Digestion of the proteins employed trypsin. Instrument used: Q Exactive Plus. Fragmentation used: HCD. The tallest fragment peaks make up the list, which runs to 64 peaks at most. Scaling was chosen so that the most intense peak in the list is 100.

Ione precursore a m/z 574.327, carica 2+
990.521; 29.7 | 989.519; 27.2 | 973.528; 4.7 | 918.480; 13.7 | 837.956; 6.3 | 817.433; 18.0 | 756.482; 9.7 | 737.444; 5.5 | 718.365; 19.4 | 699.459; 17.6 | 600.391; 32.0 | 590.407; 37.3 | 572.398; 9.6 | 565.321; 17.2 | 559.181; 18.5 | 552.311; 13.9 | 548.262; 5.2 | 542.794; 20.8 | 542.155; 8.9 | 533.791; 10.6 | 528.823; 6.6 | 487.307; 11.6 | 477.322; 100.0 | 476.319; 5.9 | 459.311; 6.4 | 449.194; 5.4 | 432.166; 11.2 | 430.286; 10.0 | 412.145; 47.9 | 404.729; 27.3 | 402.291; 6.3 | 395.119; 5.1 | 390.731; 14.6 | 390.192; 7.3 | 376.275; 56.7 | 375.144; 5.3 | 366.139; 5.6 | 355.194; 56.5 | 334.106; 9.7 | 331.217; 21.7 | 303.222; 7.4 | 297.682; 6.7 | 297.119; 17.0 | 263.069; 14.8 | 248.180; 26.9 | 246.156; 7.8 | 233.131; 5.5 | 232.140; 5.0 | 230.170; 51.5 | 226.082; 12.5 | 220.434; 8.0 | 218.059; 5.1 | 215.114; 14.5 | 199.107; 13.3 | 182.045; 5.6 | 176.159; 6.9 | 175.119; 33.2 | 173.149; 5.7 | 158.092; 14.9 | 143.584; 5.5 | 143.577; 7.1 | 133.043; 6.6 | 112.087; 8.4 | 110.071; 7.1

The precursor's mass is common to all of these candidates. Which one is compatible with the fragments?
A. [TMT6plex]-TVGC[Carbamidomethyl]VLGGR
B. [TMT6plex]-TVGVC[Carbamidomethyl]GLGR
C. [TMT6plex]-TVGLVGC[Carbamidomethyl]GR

Answer: C, [TMT6plex]-TVGLVGC[Carbamidomethyl]GR. Series b and y, matched ions: 8 for A, 8 for B and 13 for C.

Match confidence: firm, 99%
Annotated peaks: 175.119 is y_1 | 232.140 is y_2 | 449.194 is y_4 | 548.262 is y_5 | 718.365 is y_7 | 817.433 is y_8 | 331.217 is b_1 | 430.286 is b_2 | 487.307 is b_3 | 600.391 is b_4 | 699.459 is b_5 | 756.482 is b_6 | 973.528 is b_8 | 158.092 is y_1-NH3 | 215.114 is y_2-NH3 | 375.144 is y_3-NH3 | 432.166 is y_4-NH3 | 303.222 is a_1 | 402.291 is a_2 | 459.311 is a_3 | 572.398 is a_4 | 565.321 is precursor-H2O²⁺ | 112.087 is Imm-R-NH3 | 133.043 is Imm-C(cam) | 230.170 is tag ion